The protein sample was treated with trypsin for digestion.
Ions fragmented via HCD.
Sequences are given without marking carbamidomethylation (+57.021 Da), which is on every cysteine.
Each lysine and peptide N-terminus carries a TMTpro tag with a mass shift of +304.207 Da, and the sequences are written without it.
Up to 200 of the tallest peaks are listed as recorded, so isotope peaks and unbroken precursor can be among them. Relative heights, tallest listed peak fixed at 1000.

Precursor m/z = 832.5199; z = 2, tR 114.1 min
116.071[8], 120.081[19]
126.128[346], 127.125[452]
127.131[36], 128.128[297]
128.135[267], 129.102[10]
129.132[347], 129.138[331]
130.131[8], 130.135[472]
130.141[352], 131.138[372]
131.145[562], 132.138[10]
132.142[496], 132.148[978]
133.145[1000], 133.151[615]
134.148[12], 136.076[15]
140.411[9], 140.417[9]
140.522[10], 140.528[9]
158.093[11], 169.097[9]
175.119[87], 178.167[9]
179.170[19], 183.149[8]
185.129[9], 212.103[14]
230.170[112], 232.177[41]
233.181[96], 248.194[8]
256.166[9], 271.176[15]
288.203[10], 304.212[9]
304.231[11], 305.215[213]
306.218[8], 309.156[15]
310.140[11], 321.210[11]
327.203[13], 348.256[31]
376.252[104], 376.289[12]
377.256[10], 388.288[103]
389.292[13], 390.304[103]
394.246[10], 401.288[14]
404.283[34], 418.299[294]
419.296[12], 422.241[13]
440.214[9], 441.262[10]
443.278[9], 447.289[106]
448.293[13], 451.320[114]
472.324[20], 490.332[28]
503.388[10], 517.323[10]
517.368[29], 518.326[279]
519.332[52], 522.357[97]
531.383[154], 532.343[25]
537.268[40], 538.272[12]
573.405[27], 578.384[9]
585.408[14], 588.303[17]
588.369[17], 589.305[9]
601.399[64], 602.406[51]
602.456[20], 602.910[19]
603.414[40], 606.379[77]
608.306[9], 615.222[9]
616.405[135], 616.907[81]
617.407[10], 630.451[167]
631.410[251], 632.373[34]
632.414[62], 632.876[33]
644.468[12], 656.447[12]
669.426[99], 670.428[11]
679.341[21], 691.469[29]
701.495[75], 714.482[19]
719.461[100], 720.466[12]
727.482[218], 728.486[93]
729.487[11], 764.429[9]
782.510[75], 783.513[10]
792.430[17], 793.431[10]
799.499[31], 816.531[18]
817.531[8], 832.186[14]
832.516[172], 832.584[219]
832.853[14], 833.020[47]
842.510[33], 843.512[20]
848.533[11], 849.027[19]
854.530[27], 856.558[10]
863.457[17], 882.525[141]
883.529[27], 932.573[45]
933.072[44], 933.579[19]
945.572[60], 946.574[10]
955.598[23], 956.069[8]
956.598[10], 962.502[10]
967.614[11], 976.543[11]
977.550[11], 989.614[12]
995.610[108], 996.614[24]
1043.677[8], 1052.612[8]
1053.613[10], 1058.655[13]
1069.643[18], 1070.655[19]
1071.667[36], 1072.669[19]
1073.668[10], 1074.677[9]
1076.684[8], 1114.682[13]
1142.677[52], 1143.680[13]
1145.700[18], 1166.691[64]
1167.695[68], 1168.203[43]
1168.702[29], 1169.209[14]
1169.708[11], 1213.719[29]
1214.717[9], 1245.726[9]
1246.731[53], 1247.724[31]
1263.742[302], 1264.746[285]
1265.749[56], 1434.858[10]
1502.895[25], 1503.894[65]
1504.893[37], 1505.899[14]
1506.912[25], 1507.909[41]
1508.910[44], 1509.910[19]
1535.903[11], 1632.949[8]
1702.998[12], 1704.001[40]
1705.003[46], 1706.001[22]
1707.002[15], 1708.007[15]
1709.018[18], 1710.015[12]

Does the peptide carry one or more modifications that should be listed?
None to report.

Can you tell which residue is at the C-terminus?
Lysine, K.

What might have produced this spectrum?
#1 LTSLYLFAK, near certain

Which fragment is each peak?
120.081 -> immonium F; 126.128 -> reporter ion; 127.125 -> reporter ion; 127.131 -> reporter ion; 128.128 -> reporter ion; 128.135 -> reporter ion; 129.132 -> reporter ion; 129.138 -> reporter ion; 130.131 -> reporter ion; 130.135 -> reporter ion; 130.141 -> reporter ion; 131.138 -> reporter ion; 131.145 -> reporter ion; 132.138 -> reporter ion; 132.142 -> reporter ion; 132.148 -> reporter ion; 133.145 -> reporter ion; 133.151 -> reporter ion; 134.148 -> reporter ion; 136.076 -> immonium Y; 305.215 -> tag ion; 306.218 -> tag ion isotope; 390.304 -> a1; 418.299 -> b1; 451.320 -> y1; 522.357 -> y2; 578.384 -> a3; 588.369 -> b3-H2O; 606.379 -> b3; 669.426 -> y3; 670.428 -> y3 isotope; 691.469 -> a4; 719.461 -> b4; 720.466 -> b4 isotope; 782.510 -> y4; 783.513 -> y4 isotope; 832.516 -> precursor^2+; 833.020 -> precursor^2+ isotope; 854.530 -> a5; 882.525 -> b5; 883.529 -> b5 isotope; 945.572 -> y5; 946.574 -> y5 isotope; 967.614 -> a6; 995.610 -> b6; 996.614 -> b6 isotope; 1058.655 -> y6; 1114.682 -> a7; 1142.677 -> b7; 1143.680 -> b7 isotope; 1145.700 -> y7; 1213.719 -> b8; 1214.717 -> b8 isotope; 1246.731 -> y8; 1247.724 -> y8 isotope